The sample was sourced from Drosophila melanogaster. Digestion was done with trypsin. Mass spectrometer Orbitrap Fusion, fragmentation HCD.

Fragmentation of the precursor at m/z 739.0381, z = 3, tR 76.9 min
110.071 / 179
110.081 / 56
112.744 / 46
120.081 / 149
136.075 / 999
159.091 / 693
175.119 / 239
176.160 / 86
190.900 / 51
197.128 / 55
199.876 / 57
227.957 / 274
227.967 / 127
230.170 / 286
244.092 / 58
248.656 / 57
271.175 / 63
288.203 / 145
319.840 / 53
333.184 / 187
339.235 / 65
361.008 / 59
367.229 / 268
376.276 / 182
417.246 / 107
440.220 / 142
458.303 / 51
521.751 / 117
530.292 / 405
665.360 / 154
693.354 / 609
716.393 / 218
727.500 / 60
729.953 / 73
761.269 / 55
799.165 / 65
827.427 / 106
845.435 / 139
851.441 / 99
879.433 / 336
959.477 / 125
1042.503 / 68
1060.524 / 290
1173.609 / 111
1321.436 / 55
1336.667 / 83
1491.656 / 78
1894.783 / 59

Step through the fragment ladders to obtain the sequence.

Precursor record: m/z 739.0381 | charge 3+ | neutral mass 2214.092 Da.

y series | from C-terminus | start H2O + H+ (19.018):
y1 175.119: +156.101 = R
y2 288.203: +113.084 = L/I
y3 417.246: +129.043 = E
y? 716.393: +299.147 = a mass that would fit L/I + W
y? 845.435: +129.042 = E
y? 959.477: +114.042 = N
y? 1060.524: +101.047 = T
y? 1173.609: +113.085 = L/I
y? 1336.667: +163.058 = Y
From the final y ion to the full peptide (MH+): 878.43 = a stretch that the mass alone does not identify

The b ladder begins at 1.007 (a proton) and is read from the N-terminus:
b1 367.229: +366.222 = H with the terminal +229.16
b2 530.292: +163.063 = Y
b3 693.354: +163.062 = Y
b4 879.433: +186.079 = W
b5 1042.503: +163.070 = Y

So far the sequence reads (tmt)-HYYWYLTNE[gap 299.147]ELR, with masses in place of the unread parts. L stands for leucine or isoleucine, which have the same mass.

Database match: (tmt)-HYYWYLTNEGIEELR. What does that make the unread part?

- GIE: calculated 299.148, observed 299.147
The whole peptide comes to 2214.095 Da, against 2214.092 measured.

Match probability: 99%
Assignments: y1 175.119, y2 288.203, y3 417.246, y6 716.393, y7 845.435, y8 959.477, y9 1060.524, y10 1173.609, y11 1336.667, b1 367.229, b2 530.292, b3 693.354, b4 879.433, b4^2+ 440.220, b5 1042.503, b5^2+ 521.751, y2-NH3 271.175, y7-H2O 827.427, a1 339.235, a3 665.360, a4 851.441, int. NE 244.092, imm(H) 110.071, imm(Y) 136.075, imm(W) 159.091, intact tag 230.170